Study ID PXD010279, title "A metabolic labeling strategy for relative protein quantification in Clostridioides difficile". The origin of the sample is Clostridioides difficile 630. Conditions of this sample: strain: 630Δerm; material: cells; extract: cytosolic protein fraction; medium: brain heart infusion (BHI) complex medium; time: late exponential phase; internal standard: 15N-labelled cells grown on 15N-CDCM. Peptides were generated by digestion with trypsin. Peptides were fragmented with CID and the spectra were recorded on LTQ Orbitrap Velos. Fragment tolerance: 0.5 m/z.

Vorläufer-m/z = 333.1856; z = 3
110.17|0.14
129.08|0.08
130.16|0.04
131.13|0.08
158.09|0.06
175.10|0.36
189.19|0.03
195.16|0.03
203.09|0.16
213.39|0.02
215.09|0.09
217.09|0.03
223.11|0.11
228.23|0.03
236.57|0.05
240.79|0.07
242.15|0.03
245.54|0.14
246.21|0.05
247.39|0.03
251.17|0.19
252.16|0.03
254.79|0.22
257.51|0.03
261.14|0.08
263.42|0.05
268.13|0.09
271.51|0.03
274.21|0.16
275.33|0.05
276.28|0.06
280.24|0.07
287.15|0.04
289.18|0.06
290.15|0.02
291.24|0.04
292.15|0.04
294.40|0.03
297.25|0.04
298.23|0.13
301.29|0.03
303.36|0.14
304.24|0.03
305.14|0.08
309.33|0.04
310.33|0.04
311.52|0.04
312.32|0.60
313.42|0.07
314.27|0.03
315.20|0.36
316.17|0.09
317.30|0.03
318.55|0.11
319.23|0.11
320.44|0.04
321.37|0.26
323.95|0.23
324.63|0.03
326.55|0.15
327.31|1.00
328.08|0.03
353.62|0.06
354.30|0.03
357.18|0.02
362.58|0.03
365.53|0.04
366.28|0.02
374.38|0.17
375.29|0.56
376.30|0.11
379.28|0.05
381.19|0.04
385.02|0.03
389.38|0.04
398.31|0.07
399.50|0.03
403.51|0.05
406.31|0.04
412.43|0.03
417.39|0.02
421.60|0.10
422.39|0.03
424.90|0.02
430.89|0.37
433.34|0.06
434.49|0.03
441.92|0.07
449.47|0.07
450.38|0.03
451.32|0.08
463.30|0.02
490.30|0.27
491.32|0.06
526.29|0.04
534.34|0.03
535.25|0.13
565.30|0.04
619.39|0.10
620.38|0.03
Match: HIKEDTVR - very high
Mods: none; Formula: C42H72N14O14; Theoretical neutral mass: 996.5352 Da; Bonds covered: 7 of 7; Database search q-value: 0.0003; Protein match: Protein translocase subunit SecA 1 (secA1, Q18CN0); Position in protein: 822-829; Order not fixed by the main ion series: none
Identified fragments: 327.31 p-H2O+++, 312.32 b5++, 375.29 y3, 430.89 y7++, 175.10 y1, 490.30 y4, 254.79 b4++, 251.17 b2, 374.38 y6++, 274.21 y2, 245.54 y4++ or b4-H2O++, 303.36 b5-H2O++, 110.17 imm(H), 376.30 y3 isotope, 223.11 a2, 619.39 y5, 379.28 b3, 620.38 y5 isotope